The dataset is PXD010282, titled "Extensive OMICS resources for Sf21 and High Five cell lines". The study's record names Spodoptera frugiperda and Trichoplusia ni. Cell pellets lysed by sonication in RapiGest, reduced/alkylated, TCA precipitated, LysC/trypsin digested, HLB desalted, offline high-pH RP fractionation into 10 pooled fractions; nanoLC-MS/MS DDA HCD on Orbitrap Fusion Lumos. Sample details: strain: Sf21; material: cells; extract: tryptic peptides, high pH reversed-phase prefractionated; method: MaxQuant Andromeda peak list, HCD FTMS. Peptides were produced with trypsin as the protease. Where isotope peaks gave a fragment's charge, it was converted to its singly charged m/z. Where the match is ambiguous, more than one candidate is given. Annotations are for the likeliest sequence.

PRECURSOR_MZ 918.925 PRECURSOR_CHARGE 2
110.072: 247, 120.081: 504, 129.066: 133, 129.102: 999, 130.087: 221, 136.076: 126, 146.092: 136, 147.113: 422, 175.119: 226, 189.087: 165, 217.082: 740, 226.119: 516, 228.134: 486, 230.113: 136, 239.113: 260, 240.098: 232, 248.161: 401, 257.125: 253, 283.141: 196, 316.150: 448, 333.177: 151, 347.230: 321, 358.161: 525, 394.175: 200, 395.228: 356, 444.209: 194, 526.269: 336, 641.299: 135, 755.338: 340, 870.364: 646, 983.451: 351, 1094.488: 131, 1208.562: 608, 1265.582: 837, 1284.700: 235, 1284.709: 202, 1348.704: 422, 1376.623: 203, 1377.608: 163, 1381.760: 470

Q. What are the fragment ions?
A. y1+ +K = 147.113, y2+ +T = 248.161, y3+ +F = 395.228, y4+ +M = 526.269, y5+ +D = 641.299, y6+ +N = 755.338, y7+ +D = 870.364, y8+ +I = 983.451, y10+ +PQ = 1208.562, y11+ +G = 1265.582, b2+ +TD = 217.082, b3+ +V = 316.150, b4+ +Q = 444.209, y1-H2O+ = 129.102, y1-NH3+ = 130.087, y9-NH3+ = 1094.488, y12-NH3+ = 1376.623, a2+ = 189.087, int. PQ = 226.119, int. VQ = 228.134, int. QQ = 257.125, int. QGP = 283.141, imm. F = 120.081

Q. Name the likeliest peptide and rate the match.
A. TDVQQGPQIDNDMFTK [0.99]